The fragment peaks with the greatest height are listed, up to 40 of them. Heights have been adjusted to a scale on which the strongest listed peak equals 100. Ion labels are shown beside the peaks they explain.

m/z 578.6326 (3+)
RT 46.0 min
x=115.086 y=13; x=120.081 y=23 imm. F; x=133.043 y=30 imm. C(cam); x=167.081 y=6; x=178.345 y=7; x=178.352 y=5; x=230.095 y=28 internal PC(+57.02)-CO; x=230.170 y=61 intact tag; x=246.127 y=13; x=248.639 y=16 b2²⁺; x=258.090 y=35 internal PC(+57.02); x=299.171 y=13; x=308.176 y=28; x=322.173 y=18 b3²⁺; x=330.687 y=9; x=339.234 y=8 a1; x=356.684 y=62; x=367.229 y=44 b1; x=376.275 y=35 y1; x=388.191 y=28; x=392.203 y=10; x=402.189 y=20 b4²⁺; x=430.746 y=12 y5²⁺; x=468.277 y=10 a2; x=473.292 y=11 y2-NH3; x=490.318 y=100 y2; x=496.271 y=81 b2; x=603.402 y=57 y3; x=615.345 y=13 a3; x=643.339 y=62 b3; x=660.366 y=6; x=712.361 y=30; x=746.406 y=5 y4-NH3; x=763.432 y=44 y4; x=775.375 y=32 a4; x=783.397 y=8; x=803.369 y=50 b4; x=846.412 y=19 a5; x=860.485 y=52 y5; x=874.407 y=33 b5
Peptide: (+229.16)-HEFC(+57.02)APC(+57.02)INK(+229.16)
Match confidence: confident, 99%
PTMs: a TMT 6/10/11-plex tag on the N-terminus, carbamidomethylation on C4, carbamidomethylation on C7 and a TMT 6/10/11-plex tag on K10
Chemical formula: C70[13C]8H122N18[15N]2O20S2
Theoretical neutral mass: 1732.8795 Da
Bonds covered: 9 of 9
Protein: E3 ubiquitin-protein ligase DTX3L (DTX3L, Q8TDB6)
Position in protein: 579-588
Taxon: Homo sapiens
Observed mass: 1732.876 Da
Order not fixed by the main ion series: none

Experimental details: Species listed for the study: Homo sapiens and Mus musculus. Recorded for this sample: material: patient-derived xenograft tumor; clinical group: ER-positive breast cancer; fraction: 04. Protease for the digest: trypsin. Spectra were recorded on LTQ Orbitrap using HCD fragmentation.